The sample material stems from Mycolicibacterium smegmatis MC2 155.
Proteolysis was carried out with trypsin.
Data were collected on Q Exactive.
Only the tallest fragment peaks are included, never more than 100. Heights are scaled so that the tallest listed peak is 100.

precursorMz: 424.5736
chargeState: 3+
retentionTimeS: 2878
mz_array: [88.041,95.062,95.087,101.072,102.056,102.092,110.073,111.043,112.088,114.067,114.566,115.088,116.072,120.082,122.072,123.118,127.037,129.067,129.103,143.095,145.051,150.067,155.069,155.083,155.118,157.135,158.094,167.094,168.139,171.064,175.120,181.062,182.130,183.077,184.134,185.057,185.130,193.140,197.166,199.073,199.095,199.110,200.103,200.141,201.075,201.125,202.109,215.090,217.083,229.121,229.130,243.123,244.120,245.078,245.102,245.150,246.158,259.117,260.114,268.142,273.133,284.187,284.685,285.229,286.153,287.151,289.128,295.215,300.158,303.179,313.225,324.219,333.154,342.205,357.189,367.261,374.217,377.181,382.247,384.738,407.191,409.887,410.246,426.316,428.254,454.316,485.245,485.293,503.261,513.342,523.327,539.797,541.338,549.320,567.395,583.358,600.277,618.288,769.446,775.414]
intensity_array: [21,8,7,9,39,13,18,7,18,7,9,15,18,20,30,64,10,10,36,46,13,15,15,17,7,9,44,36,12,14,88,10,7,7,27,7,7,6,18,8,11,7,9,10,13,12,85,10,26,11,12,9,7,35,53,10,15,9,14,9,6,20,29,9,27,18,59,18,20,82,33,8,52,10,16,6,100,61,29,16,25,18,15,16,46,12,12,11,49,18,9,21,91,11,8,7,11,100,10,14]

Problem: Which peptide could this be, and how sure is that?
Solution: KAIDLIDEAGAR
Estimated confidence: firm

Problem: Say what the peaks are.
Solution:
88.041 → imm. D
102.056 → imm. E
112.088 → imm. R-NH3
158.094 → y1-NH3
175.120 → y1
182.130 → b2-H2O
200.103 → int. AGA
200.141 → b2
229.130 → y2-NH3
246.158 → y2
285.229 → a3
286.153 → y3-NH3
295.215 → b3-H2O
300.158 → int. AID
303.179 → y3
313.225 → b3
342.205 → int. IDL
357.189 → y4-NH3
374.217 → y4
410.246 → b4-H2O
428.254 → b4
485.245 → y5-H2O
503.261 → y5
513.342 → a5
523.327 → b5-H2O
541.338 → b5
600.277 → y6-H2O
618.288 → y6
769.446 → b7

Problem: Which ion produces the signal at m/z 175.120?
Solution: The peak at m/z 175.120 is the ion y1, which here means the last residue (R), charge 1+.